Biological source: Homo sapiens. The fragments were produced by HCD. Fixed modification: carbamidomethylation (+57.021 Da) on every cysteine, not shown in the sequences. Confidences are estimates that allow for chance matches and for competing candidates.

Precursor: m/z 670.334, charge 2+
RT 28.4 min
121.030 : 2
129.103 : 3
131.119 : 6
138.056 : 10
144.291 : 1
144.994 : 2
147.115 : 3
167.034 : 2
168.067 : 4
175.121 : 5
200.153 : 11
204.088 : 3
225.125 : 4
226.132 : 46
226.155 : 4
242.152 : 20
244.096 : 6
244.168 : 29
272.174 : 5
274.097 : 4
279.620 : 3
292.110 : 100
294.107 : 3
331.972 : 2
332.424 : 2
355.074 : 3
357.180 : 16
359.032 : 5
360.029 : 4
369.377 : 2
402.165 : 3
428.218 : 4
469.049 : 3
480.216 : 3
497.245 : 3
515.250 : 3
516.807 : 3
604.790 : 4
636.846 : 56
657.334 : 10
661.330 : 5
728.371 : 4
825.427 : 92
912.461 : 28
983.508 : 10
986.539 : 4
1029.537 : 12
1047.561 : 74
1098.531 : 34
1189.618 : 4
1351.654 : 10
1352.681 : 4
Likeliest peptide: LQDASPAGGPSSPR
Match confidence: 0.90
Competing matches: none in contention
Modified residues: none | Elemental formula: C55H90N18O21 | Calculated monoisotopic mass: 1338.6528 Da | Protein: Tumor necrosis factor receptor superfamily member 8 (TNFRSF8, P28908) | Protein positions: 485-498 | Precursor neutral mass: 1338.653 Da
Marked peaks:
175.12  y1
272.17  y2
657.33  y7
728.37  y8
825.43  y9
912.46  y10
983.51  y11
1098.53  y12
242.15  b2
357.18  b3
428.22  b4
515.25  b5
604.79  y13-H2O^2+
225.13  b2-NH3
497.25  b5-H2O
661.33  precursor-H2O^2+
402.17  internal QDAS